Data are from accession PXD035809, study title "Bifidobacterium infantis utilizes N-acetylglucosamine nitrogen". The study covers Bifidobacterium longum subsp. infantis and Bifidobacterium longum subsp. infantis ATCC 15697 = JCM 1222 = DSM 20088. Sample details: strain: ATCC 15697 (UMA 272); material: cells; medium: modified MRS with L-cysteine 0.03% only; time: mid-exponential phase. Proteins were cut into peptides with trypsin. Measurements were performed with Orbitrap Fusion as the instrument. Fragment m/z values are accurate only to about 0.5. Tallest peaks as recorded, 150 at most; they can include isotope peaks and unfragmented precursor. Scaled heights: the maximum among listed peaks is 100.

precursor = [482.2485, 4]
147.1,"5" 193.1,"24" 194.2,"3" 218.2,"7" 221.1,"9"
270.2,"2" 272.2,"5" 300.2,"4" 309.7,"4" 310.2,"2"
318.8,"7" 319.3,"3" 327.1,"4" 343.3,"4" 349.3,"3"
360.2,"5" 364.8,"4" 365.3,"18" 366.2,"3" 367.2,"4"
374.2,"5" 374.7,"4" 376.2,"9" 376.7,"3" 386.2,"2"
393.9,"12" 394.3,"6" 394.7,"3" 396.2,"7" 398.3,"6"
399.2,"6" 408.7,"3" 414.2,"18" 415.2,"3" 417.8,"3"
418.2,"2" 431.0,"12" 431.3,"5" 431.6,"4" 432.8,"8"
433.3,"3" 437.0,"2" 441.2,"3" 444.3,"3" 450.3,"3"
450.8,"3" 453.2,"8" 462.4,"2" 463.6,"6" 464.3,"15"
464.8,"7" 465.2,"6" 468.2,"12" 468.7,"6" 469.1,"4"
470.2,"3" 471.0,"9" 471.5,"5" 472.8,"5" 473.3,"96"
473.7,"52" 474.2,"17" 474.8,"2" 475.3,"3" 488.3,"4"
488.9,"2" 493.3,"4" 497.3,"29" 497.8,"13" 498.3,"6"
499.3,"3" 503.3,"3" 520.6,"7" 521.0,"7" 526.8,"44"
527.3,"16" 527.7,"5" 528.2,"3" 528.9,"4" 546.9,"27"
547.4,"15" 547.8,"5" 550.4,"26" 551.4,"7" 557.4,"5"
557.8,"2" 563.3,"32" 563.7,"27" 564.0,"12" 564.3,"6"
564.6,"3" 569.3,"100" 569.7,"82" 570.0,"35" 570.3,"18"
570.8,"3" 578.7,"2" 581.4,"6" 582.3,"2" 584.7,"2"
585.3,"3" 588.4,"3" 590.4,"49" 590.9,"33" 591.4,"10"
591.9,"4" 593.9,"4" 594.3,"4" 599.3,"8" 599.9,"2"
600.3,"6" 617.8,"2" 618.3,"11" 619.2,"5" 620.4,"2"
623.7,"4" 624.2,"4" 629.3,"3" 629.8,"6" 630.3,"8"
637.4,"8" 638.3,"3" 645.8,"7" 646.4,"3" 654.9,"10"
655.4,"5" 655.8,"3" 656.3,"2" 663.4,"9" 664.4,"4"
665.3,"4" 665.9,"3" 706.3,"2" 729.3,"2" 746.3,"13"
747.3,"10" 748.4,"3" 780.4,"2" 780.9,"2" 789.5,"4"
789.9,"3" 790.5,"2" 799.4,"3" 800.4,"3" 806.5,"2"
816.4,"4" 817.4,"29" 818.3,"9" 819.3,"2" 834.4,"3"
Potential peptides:
#1 GYKPGDESVEIDRHPVK (near certain)
Precursor mass error: +0.3 ppm; Cleavages seen: 10 of 16; Protein: Elongation factor G (fusA, Q8G5B6); Protein's organism: Bifidobacterium longum; Stretches of unproven order: G1-Y2, P4-G5, E10-I11, D12-H14, P15-V16
Interpreted peaks: 569.3 [y15^3], 590.4 [y10^2], 526.8 [y14^3], 497.3 [y8^2], 546.9 [y9^2], 193.1 [a2], 365.3 [y9^3 or b7-H2O^2], 618.3 [b6], 654.9 [y11^2], 376.2 [y6^2], 221.1 [b2], 619.2 [b6 M+1], 147.1 [y1], 343.3 [y3], 349.3 [b3], 503.3 [b5], 834.4 [b8]